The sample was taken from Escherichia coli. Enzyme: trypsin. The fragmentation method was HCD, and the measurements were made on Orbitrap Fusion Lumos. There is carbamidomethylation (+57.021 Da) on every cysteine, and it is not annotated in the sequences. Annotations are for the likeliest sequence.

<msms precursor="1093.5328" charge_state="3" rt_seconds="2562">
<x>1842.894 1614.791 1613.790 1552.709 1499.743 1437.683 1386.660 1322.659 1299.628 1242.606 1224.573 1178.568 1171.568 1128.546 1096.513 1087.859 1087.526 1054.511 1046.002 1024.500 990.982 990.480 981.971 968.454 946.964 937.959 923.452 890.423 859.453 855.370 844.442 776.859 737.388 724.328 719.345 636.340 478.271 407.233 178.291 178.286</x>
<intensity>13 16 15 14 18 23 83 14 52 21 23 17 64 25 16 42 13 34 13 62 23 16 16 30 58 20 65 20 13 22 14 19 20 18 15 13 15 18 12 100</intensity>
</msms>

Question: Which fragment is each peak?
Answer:
  407.233 y3
  478.271 y4
  636.340 y6
  737.388 y7
  923.452 y9
  1024.500 y10
  1171.568 y11
  1242.606 y12
  1299.628 y13
  1386.660 y14
  1499.743 y15
  1613.790 y16
  724.328 b7
  855.370 b8
  968.454 b9
  1096.513 b11
  1224.573 b12
  1437.683 b14
  719.345 b14^2
  1552.709 b15
  776.859 b15^2
  890.423 b17^2
  946.964 b18^2
  990.480 b19^2
  1054.511 b21^2
  1178.568 b23^2
  859.453 y9-CH4SO
  1322.659 y14-CH4SO
  937.959 b18-H2O^2
  981.971 b19-NH3^2
  1046.002 b21-NH3^2
  1087.526 prec-H2O^3
  1087.859 prec-NH3^3
  990.982 b19^2 13C
  1614.791 y16 13C

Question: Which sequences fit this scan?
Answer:
1. EAEGSHIMLGAQNVDLNLSGAFTGETSAAM(+15.99)LK	98%

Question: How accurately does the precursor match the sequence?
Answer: Theoretical m/z 1093.5271; mass error +5.2 ppm.

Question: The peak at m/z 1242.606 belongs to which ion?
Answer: The signal at m/z 1242.606 is annotated y12: the last 12 residues (AFTGETSAAMLK), charge 1+.

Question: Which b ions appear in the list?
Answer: b7, b8, b9, b11, b12, b14, b15, b17, b18, b19, b21 and b23.

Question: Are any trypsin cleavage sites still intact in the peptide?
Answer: No missed cleavages.